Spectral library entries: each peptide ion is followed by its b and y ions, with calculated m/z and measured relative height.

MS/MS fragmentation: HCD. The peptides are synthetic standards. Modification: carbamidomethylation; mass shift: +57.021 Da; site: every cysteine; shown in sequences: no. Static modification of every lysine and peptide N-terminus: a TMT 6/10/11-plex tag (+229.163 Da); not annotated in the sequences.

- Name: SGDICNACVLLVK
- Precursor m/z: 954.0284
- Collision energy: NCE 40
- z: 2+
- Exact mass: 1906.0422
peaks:
peak 317.202 / 1300 b1
peak 374.224 / 800 b2
peak 376.276 / 5298 y1
peak 475.344 / 2000 y2
peak 489.251 / 10000 b3
peak 588.428 / 1600 y3
peak 602.335 / 2000 b4
peak 701.512 / 900 y4
peak 762.365 / 1500 b5
peak 800.581 / 300 y5
peak 876.408 / 2300 b6
peak 947.445 / 1700 b7
peak 960.611 / 300 y6
peak 1107.476 / 2400 b8
peak 1206.544 / 900 b9
peak 1319.629 / 700 b10
peak 1432.713 / 200 b11

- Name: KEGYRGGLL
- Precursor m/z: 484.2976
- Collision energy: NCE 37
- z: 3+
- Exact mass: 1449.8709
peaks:
peak 132.102 / 10000 y1
peak 245.186 / 2400 y2
peak 294.218 / 3999 b1²⁺
peak 358.739 / 6001 b2²⁺
peak 387.250 / 3601 b3²⁺
peak 468.781 / 6001 b4²⁺
peak 515.330 / 1200 y5
peak 575.343 / 1200 b6²⁺
peak 587.428 / 800 b1
peak 603.853 / 1600 b7²⁺
peak 660.395 / 1200 b8²⁺
peak 678.393 / 1200 y6
peak 735.415 / 6401 y7
peak 864.457 / 3999 y8

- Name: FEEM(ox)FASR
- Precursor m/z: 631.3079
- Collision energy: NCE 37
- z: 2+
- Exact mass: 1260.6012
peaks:
peak 175.119 / 10000 y1
peak 262.151 / 1000 y2
peak 333.188 / 1000 y3
peak 377.239 / 3000 b1
peak 480.257 / 2000 y4
peak 506.281 / 5000 b2
peak 635.324 / 7998 b3
peak 782.359 / 3000 b4
peak 929.428 / 1000 b5

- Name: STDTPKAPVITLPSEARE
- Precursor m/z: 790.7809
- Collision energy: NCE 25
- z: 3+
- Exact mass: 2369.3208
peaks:
peak 375.199 / 3750 y3
peak 533.277 / 6875 b3
peak 544.821 / 2500 b6²⁺
peak 580.340 / 8125 b7²⁺
peak 634.325 / 1250 b4
peak 678.400 / 3750 b9²⁺
peak 688.326 / 2500 y6
peak 734.942 / 3125 b10²⁺
peak 785.466 / 3125 b11²⁺
peak 842.008 / 5000 b12²⁺
peak 869.009 / 1875 y14²⁺
peak 902.458 / 1250 y8
peak 919.533 / 10000 y15²⁺
peak 998.572 / 3125 b15²⁺
peak 1015.542 / 1250 y9
peak 1211.663 / 2500 y11

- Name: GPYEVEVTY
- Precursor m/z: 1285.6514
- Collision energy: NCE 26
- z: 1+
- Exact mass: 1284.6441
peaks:
peak 287.192 / 600 b1
peak 547.308 / 800 b3
peak 676.350 / 4099 b4
peak 775.419 / 4099 b5
peak 904.461 / 8599 b6
peak 999.467 / 400 y8
peak 1003.530 / 10000 b7
peak 1104.578 / 5498 b8

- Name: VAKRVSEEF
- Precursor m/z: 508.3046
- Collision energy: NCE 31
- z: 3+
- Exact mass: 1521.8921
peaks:
peak 166.086 / 10000 y1
peak 329.239 / 2857 b1
peak 379.270 / 2572 b3²⁺
peak 400.276 / 571 b2
peak 457.321 / 1143 b4²⁺
peak 506.855 / 571 b5²⁺
peak 597.838 / 4571 y8²⁺
peak 614.893 / 1714 b7²⁺
peak 679.414 / 4856 b8²⁺

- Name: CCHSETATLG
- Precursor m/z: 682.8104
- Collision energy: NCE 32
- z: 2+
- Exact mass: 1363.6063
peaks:
peak 189.123 / 1316 y2
peak 290.171 / 526 y3
peak 452.186 / 6841 b5²⁺
peak 502.710 / 10000 b6²⁺
peak 538.229 / 7896 b7²⁺
peak 550.232 / 789 b2
peak 588.752 / 6313 b8²⁺
peak 687.290 / 2368 b3
peak 774.322 / 1578 b4
peak 903.365 / 1578 b5
peak 1075.450 / 1053 b7

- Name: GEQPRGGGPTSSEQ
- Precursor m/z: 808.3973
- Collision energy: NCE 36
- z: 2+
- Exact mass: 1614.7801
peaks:
peak 147.076 / 3000 y1
peak 287.192 / 1100 b1
peak 416.234 / 4800 b2
peak 450.183 / 500 y4
peak 456.248 / 800 b7²⁺
peak 484.759 / 900 b8²⁺
peak 533.286 / 600 b9²⁺
peak 544.293 / 5400 b3
peak 583.809 / 1200 b10²⁺
peak 627.325 / 2000 b11²⁺
peak 648.284 / 900 y6
peak 670.841 / 2600 b12²⁺
peak 705.305 / 700 y7
peak 735.363 / 10000 b13²⁺
peak 797.447 / 600 b5
peak 819.348 / 500 y9
peak 911.490 / 600 b7
peak 968.511 / 600 b8
peak 1072.502 / 2600 y11
peak 1166.612 / 500 b10
peak 1200.560 / 1600 y12
peak 1329.603 / 1000 y13
peak 1340.676 / 400 b12